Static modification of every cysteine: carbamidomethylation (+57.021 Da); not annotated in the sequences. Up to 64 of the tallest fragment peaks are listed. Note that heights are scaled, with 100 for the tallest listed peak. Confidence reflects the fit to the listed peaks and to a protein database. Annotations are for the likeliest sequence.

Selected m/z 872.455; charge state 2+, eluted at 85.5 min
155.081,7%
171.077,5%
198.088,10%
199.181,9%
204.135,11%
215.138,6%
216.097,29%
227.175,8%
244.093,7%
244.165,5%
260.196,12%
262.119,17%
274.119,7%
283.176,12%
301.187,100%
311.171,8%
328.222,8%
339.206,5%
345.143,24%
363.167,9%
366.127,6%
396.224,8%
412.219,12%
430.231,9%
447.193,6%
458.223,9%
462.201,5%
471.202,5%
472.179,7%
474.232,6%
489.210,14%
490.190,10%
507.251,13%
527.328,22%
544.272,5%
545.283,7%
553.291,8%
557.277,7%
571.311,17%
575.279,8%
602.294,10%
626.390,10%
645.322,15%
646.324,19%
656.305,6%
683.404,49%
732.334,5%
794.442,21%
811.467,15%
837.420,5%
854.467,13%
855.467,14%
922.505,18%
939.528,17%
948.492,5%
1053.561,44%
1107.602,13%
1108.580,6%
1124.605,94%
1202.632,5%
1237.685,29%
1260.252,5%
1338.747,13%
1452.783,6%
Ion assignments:
ion	m/z
y2 +IK	260.196
y5 +D[-18.0106]GI	527.328
y6 +V	626.390
y7 +G	683.404
y8 +Q	811.467
y9 +Q	939.528
y10 +N	1053.561
y11 +A	1124.605
y12 +I	1237.685
y13 +T	1338.747
y14 +N	1452.783
y8-NH3	794.442
y9-NH3	922.505
b3-H2O	274.119
b5-H2O	489.210
b5-NH3	490.190
b6-H2O	602.294
internal NT-H2O	198.088
internal II-CO	199.181
internal TI	215.138
internal NT	216.097
internal II	227.175
internal FN	262.119
internal FNT	363.167
Potential peptides:
- GSFNTIANQQGVD[-18.0106]GIIK - very likely, 85%
- none of these - long shot, 15%
Modified residues: dehydration on D13; Monoisotopic mass: 1742.8951 Da; Explained intensity: 52%; Bond coverage: 11 of 16; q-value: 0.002; Source protein: ABC-type transporter, auxilary periplasmic component involved in toluene tolerance (ttg2D, Q1LI99); Protein positions: 178-194; Observed mass: 1742.895 Da; Order not fixed by the main ion series: G1-F3, D13-I15, I16-K17

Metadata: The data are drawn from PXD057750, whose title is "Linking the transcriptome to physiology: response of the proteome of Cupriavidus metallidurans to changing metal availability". Material from Cupriavidus metallidurans CH34 was analysed. The sample: medium: Tris-buffered mineral salt medium with sodium gluconate. Peptides were generated by digestion with trypsin. For these measurements the instrument was Orbitrap Exploris 480 and fragmentation was done by HCD.